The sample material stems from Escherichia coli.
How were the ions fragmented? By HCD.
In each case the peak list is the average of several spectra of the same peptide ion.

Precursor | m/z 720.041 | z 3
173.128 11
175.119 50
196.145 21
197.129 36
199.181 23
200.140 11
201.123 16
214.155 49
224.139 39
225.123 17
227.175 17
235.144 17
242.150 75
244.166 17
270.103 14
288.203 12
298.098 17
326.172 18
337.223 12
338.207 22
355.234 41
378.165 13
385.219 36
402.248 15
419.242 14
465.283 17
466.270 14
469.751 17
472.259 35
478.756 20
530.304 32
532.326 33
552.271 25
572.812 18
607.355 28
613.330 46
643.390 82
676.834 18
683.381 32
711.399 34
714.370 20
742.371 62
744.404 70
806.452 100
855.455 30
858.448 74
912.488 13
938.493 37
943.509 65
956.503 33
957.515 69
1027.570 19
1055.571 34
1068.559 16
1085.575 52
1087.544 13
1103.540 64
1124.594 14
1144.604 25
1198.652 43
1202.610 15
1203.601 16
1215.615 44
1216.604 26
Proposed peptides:
1) RLDIDELTVC[Carbamidomethyl]HYLQNIR [high]
Theoretical neutral mass: 2157.1001 Da | Bond coverage: 13 of 16 | Species: Escherichia coli
Peak annotations: y6 (806.452); y5 (643.390); int. LQ (242.150); y7 (943.509); y8 (1103.540); b6 (742.371); y1 (175.119); int. LQ-CO (214.155); b5 (613.330); b8-H2O (938.493); b3 (385.219); y7++ (472.259); b9 (1055.571); b8 (956.503); y4 (530.304); b7 (855.455); y8++ (552.271); precursor-NH3+++ (714.370); b8++ (478.756); a9 (1027.570); b11++ (676.834); int. C[Carbamidomethyl]H (298.098); b8-H2O++ (469.751); int. TV (201.123); y9 13C (1203.601); y9 (1202.610); y3 (402.248); int. C[Carbamidomethyl]H-CO (270.103); y2 (288.203); int. TV-CO (173.128)